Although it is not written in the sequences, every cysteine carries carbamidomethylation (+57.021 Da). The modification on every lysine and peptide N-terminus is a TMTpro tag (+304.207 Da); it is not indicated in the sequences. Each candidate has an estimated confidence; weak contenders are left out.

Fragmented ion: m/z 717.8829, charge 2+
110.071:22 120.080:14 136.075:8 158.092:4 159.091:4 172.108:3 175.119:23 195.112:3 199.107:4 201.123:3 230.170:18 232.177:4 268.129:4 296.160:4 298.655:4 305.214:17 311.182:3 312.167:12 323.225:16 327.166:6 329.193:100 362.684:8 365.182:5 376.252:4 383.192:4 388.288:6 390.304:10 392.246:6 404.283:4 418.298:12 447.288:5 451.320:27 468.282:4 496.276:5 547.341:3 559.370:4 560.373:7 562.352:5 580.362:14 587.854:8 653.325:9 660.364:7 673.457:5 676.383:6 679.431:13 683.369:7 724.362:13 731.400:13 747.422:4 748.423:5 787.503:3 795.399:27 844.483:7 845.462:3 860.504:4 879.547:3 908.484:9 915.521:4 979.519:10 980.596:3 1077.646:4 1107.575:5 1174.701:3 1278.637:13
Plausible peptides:
  IEEALMDPGR: 0.99
PTMs: only the fixed ones
Chemical formula: C55[13C]7H104N14[15N]2O20S
Monoisotopic mass: 1433.7509 Da
Precursor error: +0.2 ppm
Cleavages seen: 7 of 9
Stretches of unproven order: M6-D7, P8-G9
Annotated peaks:
y3	329.193
y1	175.119
intact tag	305.214
b1	418.298
y3-NH3	312.167
a1	390.304
b3	676.383
b4	747.422
b5	860.504
y1-NH3	158.092
y3-H2O	311.182
b2	547.341

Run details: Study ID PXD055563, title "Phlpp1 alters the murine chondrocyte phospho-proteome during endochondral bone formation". The sample was obtained from Mus musculus. Sample details: material: chondrocytes; extract: total protein (unenriched); fraction: 07. Proteolysis was carried out with trypsin. The spectra were recorded on Orbitrap Fusion Lumos.